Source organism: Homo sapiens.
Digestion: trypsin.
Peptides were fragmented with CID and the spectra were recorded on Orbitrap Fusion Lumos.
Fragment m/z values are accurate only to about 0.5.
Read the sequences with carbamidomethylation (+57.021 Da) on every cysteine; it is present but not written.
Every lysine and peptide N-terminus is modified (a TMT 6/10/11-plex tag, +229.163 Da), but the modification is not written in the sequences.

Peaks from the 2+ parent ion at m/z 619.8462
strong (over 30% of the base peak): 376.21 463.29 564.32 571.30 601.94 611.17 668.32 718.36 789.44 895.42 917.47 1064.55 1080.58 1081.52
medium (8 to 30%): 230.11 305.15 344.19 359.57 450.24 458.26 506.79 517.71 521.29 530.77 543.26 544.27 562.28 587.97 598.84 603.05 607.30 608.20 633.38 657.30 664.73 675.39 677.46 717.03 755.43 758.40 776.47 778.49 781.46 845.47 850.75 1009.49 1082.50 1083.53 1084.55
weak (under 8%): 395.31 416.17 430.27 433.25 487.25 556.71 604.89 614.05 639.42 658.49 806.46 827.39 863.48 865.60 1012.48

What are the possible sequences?
NNIFAQFR
ID confidence: secure, 99%
Not ruled out: none in contention

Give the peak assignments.
mz,ion
450.24,y3
521.29,y4
668.32,y5
781.46,y6
895.42,y7
344.19,b1
458.26,b2
571.30,b3
718.36,b4
789.44,b5
917.47,b6
1064.55,b7
305.15,y2-NH3
433.25,y3-NH3
430.27,a2
543.26,a3
611.17,precursor-H2O^2+

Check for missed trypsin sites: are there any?
No.

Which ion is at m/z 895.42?
m/z 895.42 is identified as y7, representing the last 7 residues (NIFAQFR), charge 1+.

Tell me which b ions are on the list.
b1, b2, b3, b4, b5, b6 and b7.

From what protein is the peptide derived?
Exocyst complex component 6 (EXOC6, Q8TAG9), residues 769 to 776.